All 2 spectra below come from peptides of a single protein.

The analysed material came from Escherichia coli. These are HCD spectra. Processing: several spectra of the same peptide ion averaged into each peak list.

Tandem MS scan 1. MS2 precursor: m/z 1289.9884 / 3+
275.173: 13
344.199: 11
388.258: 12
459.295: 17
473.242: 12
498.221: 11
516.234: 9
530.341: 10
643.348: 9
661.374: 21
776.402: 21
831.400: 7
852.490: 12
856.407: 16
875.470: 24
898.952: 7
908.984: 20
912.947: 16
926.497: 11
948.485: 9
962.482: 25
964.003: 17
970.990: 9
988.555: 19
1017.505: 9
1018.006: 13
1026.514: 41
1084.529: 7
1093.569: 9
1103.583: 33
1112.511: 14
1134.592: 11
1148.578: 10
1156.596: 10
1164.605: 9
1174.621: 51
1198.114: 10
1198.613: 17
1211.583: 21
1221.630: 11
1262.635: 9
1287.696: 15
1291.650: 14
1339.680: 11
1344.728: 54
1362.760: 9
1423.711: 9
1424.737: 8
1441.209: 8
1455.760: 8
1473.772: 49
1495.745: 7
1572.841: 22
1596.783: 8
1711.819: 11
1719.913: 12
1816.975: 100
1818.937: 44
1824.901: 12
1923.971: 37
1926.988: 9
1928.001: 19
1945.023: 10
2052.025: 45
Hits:
1) ISLDEAMASGHVKEQDLVQPFVEGLADIVDMAAIQK | confident
Identified fragments: 275.173 y2 | 344.199 internal PFV | 388.258 y3 | 459.295 y4 | 473.242 internal PFVE | 643.348 internal PFVEGL | 661.374 y6 | 776.402 y7 | 831.400 b8 | 856.407 b16++ | 875.470 y8 | 908.984 y17++ | 912.947 b17++ | 962.482 b18++ | 964.003 y18-H2O++ | 988.555 y9 | 1017.505 b19-H2O++ | 1018.006 b19-NH3++ | 1026.514 b19++ | 1084.529 a11 | 1103.583 y10 | 1112.511 b11 | 1148.578 b21++ | 1174.621 y11 | 1198.114 b22++ | 1198.613 b22++ isotope | 1211.583 b12 | 1262.635 b23++ | 1287.696 y12 | 1339.680 b13 | 1344.728 y13 | 1455.760 y14-H2O | 1473.772 y14 | 1572.841 y15 | 1596.783 b15 | 1711.819 b16 | 1719.913 y16 | 1816.975 y17 | 1824.901 b17 | 1923.971 b18 | 1928.001 y18-NH3 | 1945.023 y18 | 2052.025 b19

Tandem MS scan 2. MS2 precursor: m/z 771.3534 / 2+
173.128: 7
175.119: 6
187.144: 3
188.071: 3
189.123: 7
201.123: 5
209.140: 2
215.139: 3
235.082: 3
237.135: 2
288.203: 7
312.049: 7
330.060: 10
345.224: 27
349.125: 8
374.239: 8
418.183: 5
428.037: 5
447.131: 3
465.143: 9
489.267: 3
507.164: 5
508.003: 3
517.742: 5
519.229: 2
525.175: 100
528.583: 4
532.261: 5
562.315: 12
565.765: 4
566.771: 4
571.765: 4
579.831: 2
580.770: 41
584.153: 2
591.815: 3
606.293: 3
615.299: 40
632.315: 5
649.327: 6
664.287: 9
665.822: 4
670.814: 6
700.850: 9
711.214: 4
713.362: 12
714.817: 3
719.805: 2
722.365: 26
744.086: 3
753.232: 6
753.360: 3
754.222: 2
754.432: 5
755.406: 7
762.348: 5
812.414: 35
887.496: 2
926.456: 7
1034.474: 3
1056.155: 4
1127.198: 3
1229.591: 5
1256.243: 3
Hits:
1) ITPS[+79.9663]HNPPEDGGIK | confident
Identified fragments: 187.144 a2 | 215.139 b2 | 374.239 y4 | 489.267 y5 | 532.261 y10++ | 566.771 y11-H3PO4++ | 615.299 y12-H3PO4++ | 632.315 b6-H3PO4 | 664.287 y12++ | 665.822 y13-H3PO4++ | 714.817 y13++ | 722.365 precursor-H3PO4++ | 762.348 precursor-H2O++ | 812.414 y8 | 926.456 y9 | 1229.591 y12-H3PO4

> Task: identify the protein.
Phosphoglucomutase (pgm, P36938).

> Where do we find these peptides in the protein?
ITPSHNPPEDGGIK (143-156), ISLDEAMASGHVKEQDLVQPFVEGLADIVDMAAIQK (191-226).

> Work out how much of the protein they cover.
9%, that is 50 of 546 residues.